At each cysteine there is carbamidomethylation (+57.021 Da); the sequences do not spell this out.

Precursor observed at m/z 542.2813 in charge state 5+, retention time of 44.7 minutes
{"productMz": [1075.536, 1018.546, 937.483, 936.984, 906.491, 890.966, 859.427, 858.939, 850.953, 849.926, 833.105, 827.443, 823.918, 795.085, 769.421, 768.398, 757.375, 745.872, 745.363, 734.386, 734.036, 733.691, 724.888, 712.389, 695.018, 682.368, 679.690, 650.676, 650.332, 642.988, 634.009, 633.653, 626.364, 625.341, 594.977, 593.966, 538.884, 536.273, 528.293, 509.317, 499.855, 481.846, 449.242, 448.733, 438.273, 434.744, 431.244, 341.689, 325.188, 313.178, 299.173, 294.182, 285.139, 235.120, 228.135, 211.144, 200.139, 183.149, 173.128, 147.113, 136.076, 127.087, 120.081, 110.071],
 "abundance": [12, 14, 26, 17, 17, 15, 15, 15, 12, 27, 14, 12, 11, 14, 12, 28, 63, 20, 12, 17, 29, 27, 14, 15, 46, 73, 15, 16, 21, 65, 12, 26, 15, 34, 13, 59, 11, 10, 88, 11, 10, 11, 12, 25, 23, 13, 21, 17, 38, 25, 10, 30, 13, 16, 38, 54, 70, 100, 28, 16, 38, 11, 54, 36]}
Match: PLNIAYSHIYSSYRNFVGPPHFK, 99%
Formula: C129H183N33O32
Calculated mass: 2706.3707 Da
Backbone bonds with an ion: 17 of 22
Order not shown by the fragments: P1-L2, Y6-S7, S12-N15
Peaks accounted for:
* 110.071 = imm. H
* 120.081 = imm. F
* 136.076 = imm. Y
* 147.113 = y1
* 183.149 = a2
* 200.139 = internal LN-CO
* 211.144 = b2
* 228.135 = internal LN
* 235.120 = internal PH
* 294.182 = y2
* 299.173 = internal NIA
* 313.178 = y5²⁺
* 325.188 = b3
* 341.689 = y6²⁺
* 431.244 = y3
* 438.273 = b4
* 448.733 = b8²⁺
* 509.317 = b5
* 528.293 = y4
* 538.884 = parent-NH3⁵⁺
* 593.966 = b15³⁺
* 625.341 = y5
* 642.988 = b16³⁺
* 650.332 = y16³⁺
* 682.368 = y6
* 695.018 = b18³⁺
* 724.888 = y12²⁺
* 733.691 = y18³⁺
* 757.375 = y19³⁺
* 768.398 = y13²⁺
* 795.085 = y20³⁺
* 849.926 = y14²⁺

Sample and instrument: The analysed material came from Homo sapiens. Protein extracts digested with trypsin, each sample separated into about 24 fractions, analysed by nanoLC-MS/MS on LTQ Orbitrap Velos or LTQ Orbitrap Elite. Proteolytic enzyme: trypsin. Dissociation method: HCD.